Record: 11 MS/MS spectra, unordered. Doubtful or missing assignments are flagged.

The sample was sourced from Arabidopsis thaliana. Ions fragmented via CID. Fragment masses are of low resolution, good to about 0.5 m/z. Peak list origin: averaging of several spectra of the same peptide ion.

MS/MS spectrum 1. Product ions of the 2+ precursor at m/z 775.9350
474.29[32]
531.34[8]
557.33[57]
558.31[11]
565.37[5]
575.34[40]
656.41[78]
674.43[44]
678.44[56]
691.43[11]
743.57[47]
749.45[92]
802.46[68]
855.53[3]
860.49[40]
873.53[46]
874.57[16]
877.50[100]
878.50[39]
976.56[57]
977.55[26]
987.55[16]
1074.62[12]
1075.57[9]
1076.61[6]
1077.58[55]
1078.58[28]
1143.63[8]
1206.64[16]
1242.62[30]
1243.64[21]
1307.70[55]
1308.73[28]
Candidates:
1) [iTRAQ4plex]-VTETVQANSSVK[iTRAQ4plex]: secure
Molecular formula: C60[13C]6H115N17[15N]2O23
Order not fixed by the main ion series: S10-K12
What each peak is: 474.29 = b3, 557.33 = b4-H2O, 558.31 = b4-H2O M+1, 575.34 = b4, 656.41 = b5-H2O, 674.43 = b5, 678.44 = y5, 749.45 = y6, 802.46 = b6, 855.53 = b7-H2O, 873.53 = b7, 874.57 = b7 M+1, 877.50 = y7, 878.50 = y7 M+1, 976.56 = y8, 977.55 = y8 M+1, 987.55 = b8, 1074.62 = b9, 1075.57 = b9 M+1, 1077.58 = y9, 1078.58 = y9 M+1, 1143.63 = b10-H2O, 1206.64 = y10, 1242.62 = b11-H2O, 1307.70 = y11, 1308.73 = y11 M+1

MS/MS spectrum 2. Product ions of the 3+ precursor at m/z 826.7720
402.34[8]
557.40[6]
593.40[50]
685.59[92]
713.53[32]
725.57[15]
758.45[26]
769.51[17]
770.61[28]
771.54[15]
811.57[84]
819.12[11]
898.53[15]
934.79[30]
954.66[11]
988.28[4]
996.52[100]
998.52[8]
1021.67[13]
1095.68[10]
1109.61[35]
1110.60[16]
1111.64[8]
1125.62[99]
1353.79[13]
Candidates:
1) [iTRAQ4plex]-IGQVAVGGAGGNPFLGQSMSSQK[iTRAQ4plex]: probable
Molecular formula: C101[13C]6H176N30[15N]2O33S
Order not fixed by the main ion series: I1-G7, G8-G10, G11-N12, P13-F14, S18-M19, S20-K23
What each peak is: 402.34 = y2-NH3, 593.40 = y4, 685.59 = b14++, 725.57 = y12-H2O++, 769.51 = b7, 770.61 = b16++, 811.57 = y6, 934.79 = b19-H2O++, 954.66 = b10, 996.52 = y8, 1021.67 = b21-H2O++, 1109.61 = y9, 1110.60 = y9 M+1, 1125.62 = b12, 1353.79 = y11

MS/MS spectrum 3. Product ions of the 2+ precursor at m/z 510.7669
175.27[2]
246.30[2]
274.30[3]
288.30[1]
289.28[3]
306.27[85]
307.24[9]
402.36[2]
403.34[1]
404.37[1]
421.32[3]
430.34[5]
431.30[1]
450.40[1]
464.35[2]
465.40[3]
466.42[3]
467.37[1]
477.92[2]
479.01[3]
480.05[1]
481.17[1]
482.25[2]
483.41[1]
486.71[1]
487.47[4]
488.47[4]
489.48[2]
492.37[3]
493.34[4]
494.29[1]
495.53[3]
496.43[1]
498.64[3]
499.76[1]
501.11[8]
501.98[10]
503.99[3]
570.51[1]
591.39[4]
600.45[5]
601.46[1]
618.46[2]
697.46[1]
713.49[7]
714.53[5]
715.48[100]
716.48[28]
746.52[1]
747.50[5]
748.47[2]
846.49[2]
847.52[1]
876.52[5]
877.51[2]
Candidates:
1) [iTRAQ4plex]-EGVGLN[Deamidated]MR: secure
Molecular formula: C39[13C]3H73N12[15N]O14S
Order not fixed by the main ion series: G2-V3
What each peak is: 175.27 = y1, 274.30 = b1, 289.28 = y2-NH3, 306.27 = y2, 402.36 = a3, 421.32 = y3, 430.34 = b3, 431.30 = b3 M+1, 487.47 = b4, 501.98 = precursor-H2O++, 591.39 = y5, 600.45 = b5, 601.46 = b5 M+1, 715.48 = b6, 716.48 = b6 M+1, 747.50 = y7, 748.47 = y7 M+1, 846.49 = b7, 847.52 = b7 M+1

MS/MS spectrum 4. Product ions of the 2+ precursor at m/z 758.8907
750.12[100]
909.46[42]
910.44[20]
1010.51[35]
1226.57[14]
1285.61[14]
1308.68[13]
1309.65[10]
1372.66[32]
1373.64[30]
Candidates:
1) [iTRAQ4plex]-SFQC[Carbamidomethyl]ELVM[Oxidation]AK[iTRAQ4plex]: probable
Molecular formula: C60[13C]6H109N15[15N]2O19S2
Order not fixed by the main ion series: F2-Q3, C4-L6, V7-A9
What each peak is: 750.12 = precursor-H2O++, 909.46 = b6, 910.44 = b6 M+1, 1010.51 = y7, 1226.57 = b9, 1285.61 = y9

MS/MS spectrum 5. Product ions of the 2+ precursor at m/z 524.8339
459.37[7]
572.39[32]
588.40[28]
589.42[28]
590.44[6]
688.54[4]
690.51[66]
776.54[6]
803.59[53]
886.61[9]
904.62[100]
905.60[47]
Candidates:
1) [iTRAQ4plex]-TLTQGLK[iTRAQ4plex]: secure
Molecular formula: C41[13C]6H85N11[15N]2O13
Order not fixed by the main ion series: T3-Q4, G5-K7
What each peak is: 588.40 = b4, 690.51 = y5, 803.59 = y6

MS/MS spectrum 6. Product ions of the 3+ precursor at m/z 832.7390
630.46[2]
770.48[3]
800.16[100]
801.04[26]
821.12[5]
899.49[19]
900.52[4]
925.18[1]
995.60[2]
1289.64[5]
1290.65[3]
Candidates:
1) [iTRAQ4plex]-IGPGHYEPPN[Deamidated]GSQNWSVAVEGR: uncertain
2) [iTRAQ4plex]-IGPGHYEPPNGSQ[Deamidated]NWSVAVEGR: outside chance
3) [iTRAQ4plex]-IGPGHYEPPNGSQN[Deamidated]WSVAVEGR: outside chance
What each peak is for the leading candidate: 630.46 = y6, 800.16 = y15++, 995.60 = b8, 1289.64 = y12, 1290.65 = y12 M+1

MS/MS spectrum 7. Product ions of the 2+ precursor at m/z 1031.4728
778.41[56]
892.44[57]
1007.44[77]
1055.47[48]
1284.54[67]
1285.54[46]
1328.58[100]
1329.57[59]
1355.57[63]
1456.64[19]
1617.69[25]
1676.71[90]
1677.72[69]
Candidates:
1) [iTRAQ4plex]-TAENFANYTGDQGYPGGR: probable
Molecular formula: C86[13C]3H128N25[15N]O31
Order not fixed by the main ion series: T1-F5, T9-D11, G13-Y14, P15-R18
What each peak is: 778.41 = b6, 892.44 = b7, 1007.44 = y10, 1055.47 = b8, 1284.54 = y12, 1285.54 = y12 M+1, 1328.58 = b11, 1329.57 = b11 M+1, 1355.57 = y13, 1456.64 = b12, 1676.71 = b14, 1677.72 = b14 M+1

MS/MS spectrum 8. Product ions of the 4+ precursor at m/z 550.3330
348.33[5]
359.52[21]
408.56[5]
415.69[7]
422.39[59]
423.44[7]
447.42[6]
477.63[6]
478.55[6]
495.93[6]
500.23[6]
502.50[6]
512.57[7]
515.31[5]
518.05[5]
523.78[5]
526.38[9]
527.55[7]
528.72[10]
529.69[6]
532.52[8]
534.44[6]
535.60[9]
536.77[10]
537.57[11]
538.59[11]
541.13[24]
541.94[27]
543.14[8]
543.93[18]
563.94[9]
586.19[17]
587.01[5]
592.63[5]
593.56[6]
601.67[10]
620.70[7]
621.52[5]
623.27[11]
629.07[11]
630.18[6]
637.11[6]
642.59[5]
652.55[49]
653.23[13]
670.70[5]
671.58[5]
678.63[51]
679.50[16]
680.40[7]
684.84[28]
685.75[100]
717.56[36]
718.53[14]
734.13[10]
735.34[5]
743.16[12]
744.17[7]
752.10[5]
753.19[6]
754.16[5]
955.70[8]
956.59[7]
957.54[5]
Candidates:
1) [iTRAQ4plex]-VAQGAK[iTRAQ4plex]PGEGGQLPGK[iTRAQ4plex]K[iTRAQ4plex]: secure
Molecular formula: C86[13C]12H168N26[15N]4O26
Order not fixed by the main ion series: A5-K6, P7-G8, G10-Q12, P14-K17
What each peak is: 359.52 = y4++, 422.39 = b6++, 500.23 = b4, 536.77 = y8++, 563.94 = b9++, 586.19 = y14+++, 601.67 = y9++, 629.07 = y15+++, 652.55 = y16+++, 678.63 = y11++, 684.84 = b12++, 717.56 = y4, 718.53 = y4 M+1

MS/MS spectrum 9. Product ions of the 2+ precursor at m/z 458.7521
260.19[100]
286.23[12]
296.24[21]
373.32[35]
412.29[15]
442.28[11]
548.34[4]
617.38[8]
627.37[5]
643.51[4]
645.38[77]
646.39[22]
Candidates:
1) [iTRAQ4plex]-DITGNPR: probable
Molecular formula: C35[13C]3H65N12[15N]O13
Order not fixed by the main ion series: T3-N5, P6-R7
What each peak is: 260.19 = b1, 373.32 = b2, 617.38 = a5, 627.37 = b5-H2O, 645.38 = b5, 646.39 = b5 M+1

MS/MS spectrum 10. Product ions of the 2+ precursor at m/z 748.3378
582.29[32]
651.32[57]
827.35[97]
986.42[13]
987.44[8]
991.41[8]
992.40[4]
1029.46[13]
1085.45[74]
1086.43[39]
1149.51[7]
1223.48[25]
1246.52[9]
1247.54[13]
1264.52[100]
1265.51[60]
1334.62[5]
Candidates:
1) [iTRAQ4plex]-EHGNSPGYYDGR: secure
Molecular formula: C61[13C]3H90N19[15N]O22
Order not fixed by the main ion series: E1-H2, G3-N4, P6-Y8, G11-R12
What each peak is: 582.29 = b4, 651.32 = b5-H2O, 827.35 = y7, 986.42 = b8, 987.44 = b8 M+1, 1085.45 = y10, 1086.43 = y10 M+1, 1149.51 = b9, 1246.52 = b10-H2O, 1247.54 = b10-NH3, 1264.52 = b10, 1265.51 = b10 M+1

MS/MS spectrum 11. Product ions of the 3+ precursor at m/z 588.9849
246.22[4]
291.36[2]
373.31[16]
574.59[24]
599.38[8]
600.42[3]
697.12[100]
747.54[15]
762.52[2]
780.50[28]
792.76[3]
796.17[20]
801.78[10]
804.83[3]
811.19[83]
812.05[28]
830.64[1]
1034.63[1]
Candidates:
1) [iTRAQ4plex]-EVPETERPFTFLR: probable
Molecular formula: C78[13C]3H125N20[15N]O23
Order not fixed by the main ion series: E1-V2, P3-E4, T5-R7, P8-L12
What each peak is: 246.22 = a1, 373.31 = b2, 599.38 = b4, 600.42 = b4 M+1, 697.12 = y11++, 780.50 = y6, 796.17 = b12++